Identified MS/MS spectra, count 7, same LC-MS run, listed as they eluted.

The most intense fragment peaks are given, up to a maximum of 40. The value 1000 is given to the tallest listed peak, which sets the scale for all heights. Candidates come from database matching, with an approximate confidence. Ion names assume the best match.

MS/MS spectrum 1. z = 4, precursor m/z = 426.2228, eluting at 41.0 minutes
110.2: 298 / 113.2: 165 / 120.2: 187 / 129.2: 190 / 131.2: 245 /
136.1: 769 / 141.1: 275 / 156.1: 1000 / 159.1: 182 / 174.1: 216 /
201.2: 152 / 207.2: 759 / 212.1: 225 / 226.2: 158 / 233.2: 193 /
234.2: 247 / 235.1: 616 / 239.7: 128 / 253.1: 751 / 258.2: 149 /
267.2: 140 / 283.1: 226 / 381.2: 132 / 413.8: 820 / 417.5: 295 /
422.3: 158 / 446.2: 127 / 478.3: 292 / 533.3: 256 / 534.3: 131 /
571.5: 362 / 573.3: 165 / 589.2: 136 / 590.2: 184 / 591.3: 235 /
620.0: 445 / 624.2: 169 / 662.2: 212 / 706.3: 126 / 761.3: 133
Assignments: y1 +H 156.1, y2 +P 253.1, y3 +K 381.2, y4 +P 478.3, y4^2 239.7, y6 +VE 706.3, y10^2 571.5, y11^2 +P 620.0, y11^3 413.8, b2 +GT 159.1, y2-18 235.1, b2-18 141.1, b3-18 212.1, b5-18 446.2, a2 131.2, y5-17 or a7 590.2, imm(H) 110.2, imm(Y) 136.1
Match: GTAYAPGQLHVEPKPH
Match probability: 99%
Precursor error: -0.8 ppm

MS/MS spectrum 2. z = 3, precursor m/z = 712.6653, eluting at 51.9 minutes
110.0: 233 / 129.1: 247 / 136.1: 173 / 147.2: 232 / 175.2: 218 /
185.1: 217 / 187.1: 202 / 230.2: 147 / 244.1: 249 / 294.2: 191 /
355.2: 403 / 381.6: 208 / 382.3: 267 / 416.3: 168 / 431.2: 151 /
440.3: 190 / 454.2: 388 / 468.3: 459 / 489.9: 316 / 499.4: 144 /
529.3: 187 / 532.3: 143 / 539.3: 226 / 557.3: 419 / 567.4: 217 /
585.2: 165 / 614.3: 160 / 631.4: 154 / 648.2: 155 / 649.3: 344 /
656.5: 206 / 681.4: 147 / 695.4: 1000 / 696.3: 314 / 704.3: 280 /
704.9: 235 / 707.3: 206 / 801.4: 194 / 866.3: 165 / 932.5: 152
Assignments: y1 +K 147.2, y2 +M[Oxidation] 294.2, y3 +H 431.2, y4 +T 532.3, y5 +Y 695.4, b2 +QT 230.2, y1-18 129.1, b4-18 382.3, imm(H) 110.0, imm(Y) 136.1, y5 13C 696.3
Match: QTLGQHDFSAGEGLYTHM[Oxidation]K
Match probability: 90%
Precursor error: -0.1 ppm

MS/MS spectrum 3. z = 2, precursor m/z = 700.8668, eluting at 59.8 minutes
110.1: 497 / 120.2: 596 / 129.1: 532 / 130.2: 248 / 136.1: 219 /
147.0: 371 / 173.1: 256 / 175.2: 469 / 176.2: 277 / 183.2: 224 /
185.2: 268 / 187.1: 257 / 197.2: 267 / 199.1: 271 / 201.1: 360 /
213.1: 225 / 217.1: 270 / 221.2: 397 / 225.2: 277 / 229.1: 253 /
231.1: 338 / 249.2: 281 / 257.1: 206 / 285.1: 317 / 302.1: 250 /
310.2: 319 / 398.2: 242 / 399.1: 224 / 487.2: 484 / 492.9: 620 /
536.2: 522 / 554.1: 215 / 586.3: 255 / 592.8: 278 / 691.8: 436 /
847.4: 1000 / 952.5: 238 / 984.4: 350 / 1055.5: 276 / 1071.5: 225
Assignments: y1 +R 175.2, y5 487.2, y6 +V 586.3, y8 +FN 847.4, y9 +H 984.4, y9^2 492.9, y10 +S 1071.5, y11^2 +L 592.8, b2 +TD 217.1, b5 +LSH 554.1, y2-17 229.1, b2-18 199.1, a3 302.1, b5-18 or y10^2 536.2, prec-18^2 691.8, imm(H) 110.1, imm(F) 120.2
Match: TDLSHFNVGAIAR
Match probability: 99%
Precursor error: -1.3 ppm

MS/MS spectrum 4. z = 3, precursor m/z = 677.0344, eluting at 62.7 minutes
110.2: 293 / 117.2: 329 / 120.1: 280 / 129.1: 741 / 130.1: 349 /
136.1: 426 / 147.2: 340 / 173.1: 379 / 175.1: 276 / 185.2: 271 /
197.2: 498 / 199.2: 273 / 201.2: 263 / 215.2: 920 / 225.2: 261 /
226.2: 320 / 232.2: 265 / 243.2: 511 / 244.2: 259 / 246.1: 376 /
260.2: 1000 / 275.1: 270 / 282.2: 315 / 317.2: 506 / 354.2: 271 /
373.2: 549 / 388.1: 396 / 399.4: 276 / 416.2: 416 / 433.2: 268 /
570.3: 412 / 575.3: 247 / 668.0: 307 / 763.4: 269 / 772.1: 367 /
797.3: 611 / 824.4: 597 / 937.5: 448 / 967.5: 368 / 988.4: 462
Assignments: y1 +R 175.1, y7 763.4, y9 +PQ 988.4, b5 575.3, b10^2 570.3, y5^2 or b3-17 282.2, imm(Y) 136.1
Match: KVAYLPQQLPQAEGMTVR
Match probability: 90%
Precursor error: -0.6 ppm

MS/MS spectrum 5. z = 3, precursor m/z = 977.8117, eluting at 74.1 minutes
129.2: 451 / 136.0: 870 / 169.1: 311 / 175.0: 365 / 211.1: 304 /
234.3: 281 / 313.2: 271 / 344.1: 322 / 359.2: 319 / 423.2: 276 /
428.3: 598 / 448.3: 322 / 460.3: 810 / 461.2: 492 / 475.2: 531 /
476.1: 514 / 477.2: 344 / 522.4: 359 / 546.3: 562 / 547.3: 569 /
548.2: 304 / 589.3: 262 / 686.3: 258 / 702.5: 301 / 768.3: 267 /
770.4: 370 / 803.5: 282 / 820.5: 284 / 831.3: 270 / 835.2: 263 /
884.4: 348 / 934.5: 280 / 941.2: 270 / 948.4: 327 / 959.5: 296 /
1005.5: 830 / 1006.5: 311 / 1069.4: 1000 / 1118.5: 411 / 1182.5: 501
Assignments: y1 +R 175.0, y3 +M[Oxidation]T 423.2, y4 +V 522.4, y6 +TF 770.4, y7 +N 884.4, y9 +GQ 1069.4, y10 +L 1182.5, b2 +IP 211.1, b7 835.2, b8 +V 934.5, b10^2 +KD 589.3, b13^2 +END 768.3, imm(Y) 136.0
Match: IPVM[Oxidation]QYSVKDENDTLLGQNTFVM[Oxidation]TR
Match probability: 99%
Precursor error: -0.7 ppm

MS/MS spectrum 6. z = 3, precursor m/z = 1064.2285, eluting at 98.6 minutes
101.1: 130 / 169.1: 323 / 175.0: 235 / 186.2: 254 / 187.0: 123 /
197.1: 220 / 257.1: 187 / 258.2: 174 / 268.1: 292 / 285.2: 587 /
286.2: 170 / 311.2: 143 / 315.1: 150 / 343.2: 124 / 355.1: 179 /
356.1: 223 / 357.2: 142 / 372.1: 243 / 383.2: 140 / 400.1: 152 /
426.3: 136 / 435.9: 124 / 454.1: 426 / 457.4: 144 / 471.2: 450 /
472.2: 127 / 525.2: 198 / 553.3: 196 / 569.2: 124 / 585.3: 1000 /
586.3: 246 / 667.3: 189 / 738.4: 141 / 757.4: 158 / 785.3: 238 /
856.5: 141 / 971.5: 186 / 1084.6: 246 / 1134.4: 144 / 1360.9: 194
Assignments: y1 +R 175.0, y5 585.3, y6^2 +V 343.2, y7 +T 785.3, y8 +W 971.5, y13^2 757.4, y15^2 +VV 856.5, y19^2 1084.6, y20^2 +V 1134.4, y24^2 1360.9, b3 +VGQ 285.2, b4 +A 356.1, b5 +D 471.2, b7 +PV 667.3, b8 +A 738.4, b11^2 +WVN 569.2, b3-17 268.1, b5-17 454.1, a3 or y2-17 257.1, b5 13C 472.2, y5 13C 586.3
Match: VGQADPVAWVNVQDVVGQNDKWTVPLTVR
Match probability: 99%
Precursor error: +2.1 ppm

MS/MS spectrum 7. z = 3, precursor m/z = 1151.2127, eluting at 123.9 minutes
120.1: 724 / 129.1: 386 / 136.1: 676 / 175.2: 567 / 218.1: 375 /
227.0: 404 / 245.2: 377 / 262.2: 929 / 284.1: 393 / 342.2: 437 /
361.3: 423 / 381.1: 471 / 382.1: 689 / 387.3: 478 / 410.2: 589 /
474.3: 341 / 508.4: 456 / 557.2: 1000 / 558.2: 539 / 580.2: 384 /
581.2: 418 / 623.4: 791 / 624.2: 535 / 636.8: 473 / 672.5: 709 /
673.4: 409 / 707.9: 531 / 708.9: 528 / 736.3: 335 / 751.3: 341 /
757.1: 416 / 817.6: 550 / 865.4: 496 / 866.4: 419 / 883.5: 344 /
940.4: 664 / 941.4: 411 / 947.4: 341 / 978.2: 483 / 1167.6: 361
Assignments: y1 +R 175.2, y2 +S 262.2, y3 +V 361.3, y4 +F 508.4, y5 +D 623.4, y6 +Q 751.3, y7 +N 865.4, b4 410.2, b5 +F 557.2, imm(F) 120.1
Match: [Gln->pyro-Glu]-QQGLFFPHDLPEFSLTEIDEM[Oxidation]LNQDFVSR
Match probability: 90%
Precursor error: +2.4 ppm

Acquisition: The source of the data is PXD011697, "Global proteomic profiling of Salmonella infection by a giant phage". The sample material stems from Salmonella phage SPN3US. Experimental condition: material: cells; medium: M9CA medium with glucose. Enzyme: trypsin. Note that the instrument was Orbitrap Fusion Lumos. MS2 resolution: low (0.5 m/z tolerance).